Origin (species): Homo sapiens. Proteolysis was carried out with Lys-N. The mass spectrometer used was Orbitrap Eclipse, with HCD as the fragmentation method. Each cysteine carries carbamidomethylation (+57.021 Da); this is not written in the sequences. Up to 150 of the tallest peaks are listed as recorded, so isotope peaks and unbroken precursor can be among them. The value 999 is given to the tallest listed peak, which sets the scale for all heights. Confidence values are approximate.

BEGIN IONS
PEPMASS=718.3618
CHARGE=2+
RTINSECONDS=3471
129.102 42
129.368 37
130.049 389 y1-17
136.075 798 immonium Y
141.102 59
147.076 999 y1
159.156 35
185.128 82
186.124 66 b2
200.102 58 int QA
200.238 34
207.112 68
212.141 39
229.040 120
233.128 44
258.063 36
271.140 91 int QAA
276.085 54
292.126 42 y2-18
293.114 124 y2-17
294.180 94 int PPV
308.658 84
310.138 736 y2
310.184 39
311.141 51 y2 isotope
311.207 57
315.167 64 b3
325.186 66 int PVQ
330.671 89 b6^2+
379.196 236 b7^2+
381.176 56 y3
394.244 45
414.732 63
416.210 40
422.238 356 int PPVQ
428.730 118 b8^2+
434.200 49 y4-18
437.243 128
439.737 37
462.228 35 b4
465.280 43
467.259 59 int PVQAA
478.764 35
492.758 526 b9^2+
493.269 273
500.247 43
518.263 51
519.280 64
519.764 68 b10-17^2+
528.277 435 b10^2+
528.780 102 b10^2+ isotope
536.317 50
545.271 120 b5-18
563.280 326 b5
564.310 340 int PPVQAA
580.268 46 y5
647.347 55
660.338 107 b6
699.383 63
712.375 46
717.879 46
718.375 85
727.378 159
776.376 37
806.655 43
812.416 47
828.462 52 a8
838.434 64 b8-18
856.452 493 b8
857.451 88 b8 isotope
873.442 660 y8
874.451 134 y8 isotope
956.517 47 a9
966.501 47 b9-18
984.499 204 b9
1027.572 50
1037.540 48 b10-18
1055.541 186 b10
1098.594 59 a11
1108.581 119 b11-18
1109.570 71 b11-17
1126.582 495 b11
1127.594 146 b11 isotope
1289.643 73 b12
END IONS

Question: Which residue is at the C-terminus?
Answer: Glutamine (Q)

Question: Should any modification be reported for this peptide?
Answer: No.

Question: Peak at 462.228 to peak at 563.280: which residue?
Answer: The gap amounts to 101.052; the matching residue is threonine (T) at residue mass 101.048.

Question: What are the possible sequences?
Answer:
  GKEFTPPVQAAYQ [probable]

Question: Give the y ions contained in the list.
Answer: y1, y2, y3, y5 and y8.

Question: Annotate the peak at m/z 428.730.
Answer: m/z 428.730 is b8^2+: the first 8 residues (GKEFTPPV), charge 2+.